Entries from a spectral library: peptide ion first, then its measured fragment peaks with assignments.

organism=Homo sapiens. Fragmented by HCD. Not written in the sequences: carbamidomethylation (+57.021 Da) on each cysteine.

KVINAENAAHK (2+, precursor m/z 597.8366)
101.072   45
101.108   40 = a1
110.072   429 = H immonium
129.102   1000 = y1-H2O
130.087   68 = y1-NH3
147.113   72 = y1
167.083   33
183.149   136
197.164   46
200.103   55
216.098   66
228.171   89 = b2
247.812   35
272.173   54
284.172   173 = y2
287.134   59
328.715   45
355.203   73 = y3
398.182   42
481.205   55
498.264   47
533.777   58 = y10^2
538.321   47
540.291   43 = y5
588.820   58 = precursor-H2O^2
669.319   66 = y6
740.365   141 = y7
837.376   55 = y8-NH3
850.946   40
854.411   385 = y8
911.493   77 = b9
949.477   63 = y9-H2O
967.497   671 = y9
1048.536   52 = b10
1066.556   193 = y10
Confidence in the match: high